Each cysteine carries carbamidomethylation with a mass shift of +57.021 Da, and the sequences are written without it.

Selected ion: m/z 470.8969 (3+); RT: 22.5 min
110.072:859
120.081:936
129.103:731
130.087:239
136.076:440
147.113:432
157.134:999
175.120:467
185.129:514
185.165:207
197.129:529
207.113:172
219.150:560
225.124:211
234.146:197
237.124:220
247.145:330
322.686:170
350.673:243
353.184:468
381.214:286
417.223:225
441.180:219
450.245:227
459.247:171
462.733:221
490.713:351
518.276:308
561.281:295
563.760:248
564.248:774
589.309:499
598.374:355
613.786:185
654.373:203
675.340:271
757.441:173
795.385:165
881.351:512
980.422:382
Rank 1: ALVFVDN(-nh3)HDNQR
Reliability: likely
Interpreted peaks:
| m/z | ion |
|---|---|
| 110.072 | immonium H |
| 120.081 | immonium F |
| 157.134 | a2 |
| 175.120 | y1 |
| 185.129 | b2 |
| 219.150 | internal VF-CO |
| 247.145 | internal VF |
| 417.223 | y3 |
| 441.180 | y7++ |
| 490.713 | y8++ |
| 564.248 | y9++ |
| 613.786 | y10++ |
| 881.351 | y7 |
| 980.422 | y8 |

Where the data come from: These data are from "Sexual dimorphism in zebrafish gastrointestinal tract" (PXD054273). The sample comes from Danio rerio. The sample: material: gastrointestinal tract. Proteins were cut into peptides with trypsin. The spectra come from Q Exactive HF, and fragmentation was by HCD.